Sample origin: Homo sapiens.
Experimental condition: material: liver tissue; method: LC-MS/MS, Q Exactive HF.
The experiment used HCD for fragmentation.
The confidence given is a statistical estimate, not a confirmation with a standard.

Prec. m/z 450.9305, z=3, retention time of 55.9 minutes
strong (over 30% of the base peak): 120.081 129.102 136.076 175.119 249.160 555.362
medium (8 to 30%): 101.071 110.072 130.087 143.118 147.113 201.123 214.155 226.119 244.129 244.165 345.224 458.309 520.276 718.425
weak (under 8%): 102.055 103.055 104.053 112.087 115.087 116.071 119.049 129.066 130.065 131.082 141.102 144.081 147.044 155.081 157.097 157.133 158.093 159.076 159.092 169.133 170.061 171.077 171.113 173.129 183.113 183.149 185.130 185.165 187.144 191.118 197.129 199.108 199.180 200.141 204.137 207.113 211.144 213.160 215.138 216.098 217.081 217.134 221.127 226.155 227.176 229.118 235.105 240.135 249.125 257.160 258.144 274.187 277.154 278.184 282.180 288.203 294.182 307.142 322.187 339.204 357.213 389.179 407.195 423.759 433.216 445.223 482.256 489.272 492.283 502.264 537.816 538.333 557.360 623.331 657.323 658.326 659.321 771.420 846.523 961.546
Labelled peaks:
* 112.087 = immonium R-NH3
* 136.076 = immonium Y
* 158.093 = y1-NH3
* 175.119 = y1
* 249.160 = a2
* 257.160 = y2-NH3
* 274.187 = y2
* 277.154 = b2
* 278.184 = y5 2+
* 282.180 = PLA internal
* 345.224 = y3
* 357.213 = LDK internal
* 407.195 = DKY internal
* 423.759 = y7 2+
* 458.309 = y4
* 520.276 = LDKY internal
* 537.816 = y9 2+
* 538.333 = y5-NH3
* 555.362 = y5
* 718.425 = y6
* 846.523 = y7
* 961.546 = y8
Best hit: YILDKYPLAVR (very strong, 99%)
Chemical formula: C65H103N15O16
Theoretical neutral mass: 1349.7707 Da
Precursor mass error: -0.8 ppm
Share of listed intensity explained: 42%
Bonds covered: 9 of 10
Taxon: Homo sapiens
Precursor neutral mass: 1349.770 Da